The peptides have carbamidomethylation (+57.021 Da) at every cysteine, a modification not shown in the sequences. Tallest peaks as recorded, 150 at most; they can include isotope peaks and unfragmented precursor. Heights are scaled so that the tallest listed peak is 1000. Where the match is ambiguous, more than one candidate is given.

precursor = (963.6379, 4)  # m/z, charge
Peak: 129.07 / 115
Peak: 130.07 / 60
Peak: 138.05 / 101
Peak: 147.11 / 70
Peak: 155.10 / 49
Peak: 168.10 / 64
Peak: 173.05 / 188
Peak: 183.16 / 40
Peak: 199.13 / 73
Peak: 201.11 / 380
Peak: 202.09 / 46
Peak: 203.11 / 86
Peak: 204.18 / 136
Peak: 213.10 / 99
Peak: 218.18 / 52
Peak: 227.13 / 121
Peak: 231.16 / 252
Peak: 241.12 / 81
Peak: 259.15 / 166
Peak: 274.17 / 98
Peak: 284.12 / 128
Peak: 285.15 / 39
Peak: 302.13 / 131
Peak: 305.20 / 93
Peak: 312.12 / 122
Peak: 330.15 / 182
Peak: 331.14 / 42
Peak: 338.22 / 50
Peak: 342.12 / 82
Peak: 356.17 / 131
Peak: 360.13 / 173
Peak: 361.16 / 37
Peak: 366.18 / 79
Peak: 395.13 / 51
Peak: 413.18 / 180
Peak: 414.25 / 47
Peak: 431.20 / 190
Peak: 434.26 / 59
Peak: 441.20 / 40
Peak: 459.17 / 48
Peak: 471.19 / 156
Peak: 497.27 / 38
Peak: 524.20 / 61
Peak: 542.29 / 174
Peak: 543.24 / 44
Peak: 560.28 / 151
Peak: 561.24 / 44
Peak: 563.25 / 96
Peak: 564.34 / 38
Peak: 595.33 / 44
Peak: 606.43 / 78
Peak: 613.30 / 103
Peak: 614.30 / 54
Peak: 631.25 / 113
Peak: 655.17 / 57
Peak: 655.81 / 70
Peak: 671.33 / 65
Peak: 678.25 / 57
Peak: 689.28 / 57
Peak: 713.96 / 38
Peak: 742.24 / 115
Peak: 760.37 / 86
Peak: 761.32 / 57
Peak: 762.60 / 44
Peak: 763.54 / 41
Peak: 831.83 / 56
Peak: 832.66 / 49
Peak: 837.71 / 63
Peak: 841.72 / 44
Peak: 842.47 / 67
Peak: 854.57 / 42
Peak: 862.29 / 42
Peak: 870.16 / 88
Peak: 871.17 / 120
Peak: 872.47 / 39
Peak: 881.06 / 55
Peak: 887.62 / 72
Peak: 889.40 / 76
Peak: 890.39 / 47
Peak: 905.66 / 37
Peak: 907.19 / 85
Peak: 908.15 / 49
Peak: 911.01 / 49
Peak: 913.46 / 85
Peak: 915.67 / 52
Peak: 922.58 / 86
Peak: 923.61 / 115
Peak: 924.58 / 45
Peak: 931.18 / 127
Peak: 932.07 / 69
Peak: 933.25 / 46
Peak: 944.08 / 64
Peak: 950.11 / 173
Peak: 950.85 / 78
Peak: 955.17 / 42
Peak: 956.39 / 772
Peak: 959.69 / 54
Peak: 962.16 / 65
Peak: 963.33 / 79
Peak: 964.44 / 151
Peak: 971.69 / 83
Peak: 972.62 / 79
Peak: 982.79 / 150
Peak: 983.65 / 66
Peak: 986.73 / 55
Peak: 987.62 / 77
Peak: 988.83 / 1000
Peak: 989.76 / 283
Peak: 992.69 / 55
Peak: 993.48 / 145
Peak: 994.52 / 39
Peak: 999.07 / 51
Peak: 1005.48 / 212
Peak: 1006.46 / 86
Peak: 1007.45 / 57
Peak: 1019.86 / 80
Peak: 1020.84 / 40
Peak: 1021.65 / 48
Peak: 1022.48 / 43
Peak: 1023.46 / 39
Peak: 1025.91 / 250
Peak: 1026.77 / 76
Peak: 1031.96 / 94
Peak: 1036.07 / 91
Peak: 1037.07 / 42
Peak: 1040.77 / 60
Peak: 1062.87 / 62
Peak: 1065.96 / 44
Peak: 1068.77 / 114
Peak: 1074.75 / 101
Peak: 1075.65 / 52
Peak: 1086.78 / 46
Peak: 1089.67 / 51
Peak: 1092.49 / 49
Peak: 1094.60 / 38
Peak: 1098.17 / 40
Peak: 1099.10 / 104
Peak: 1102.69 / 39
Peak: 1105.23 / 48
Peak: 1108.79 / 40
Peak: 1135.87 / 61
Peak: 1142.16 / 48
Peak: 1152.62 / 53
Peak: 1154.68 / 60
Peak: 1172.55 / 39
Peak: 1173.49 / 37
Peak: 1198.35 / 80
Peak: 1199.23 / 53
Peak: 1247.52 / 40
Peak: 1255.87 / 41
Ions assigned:
- 147.11: y1
- 173.05: a2
- 201.11: b2
- 218.18: y2
- 274.17: a3
- 284.12: b3-H2O
- 302.13: b3
- 305.20: y3
- 413.18: b4-H2O
- 414.25: b4-H2O isotope
- 431.20: b4
- 434.26: y4
- 542.29: b5-H2O
- 543.24: b5-H2O isotope
- 560.28: b5
- 561.24: b5 isotope
- 563.25: y5
- 564.34: y5 isotope
- 613.30: b6-H2O
- 614.30: b6-H2O isotope
- 631.25: b6
- 678.25: y6
- 742.24: b7-H2O
- 760.37: b7
- 870.16: y23^3+
- 889.40: b8
- 922.58: y17-H3PO4^2+
- 971.69: y17^2+
- 988.83: y26^3+
- 1005.48: y9
- 1006.46: y9 isotope
- 1036.07: b18^2+
- 1074.75: y28^3+
- 1172.55: y10
- 1173.49: y10 isotope
Best candidate: AETEEAEEPEEDGEEHVCVSASKHS[Phospho]PTEDEESAK
Match probability: 90%
Modifications: phosphorylation on S25
Elemental formula: C151H232N41O73PS
Calculated mass: 3850.5160 Da
Precursor mass error: +1.7 ppm
Backbone bonds with an ion: 18 of 33
Source protein: Microtubule-associated protein 1B (MAP1B, P46821)
Protein positions: 946-979
Neutral mass: 3850.522 Da

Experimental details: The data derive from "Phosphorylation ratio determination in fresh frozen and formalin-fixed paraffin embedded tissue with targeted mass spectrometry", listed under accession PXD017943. Biological source: Homo sapiens. Sample conditions: material: fresh frozen brain tissue; clinical group: normal brain. Instrument: Orbitrap Fusion Lumos. MS2 resolution: low (0.5 m/z tolerance).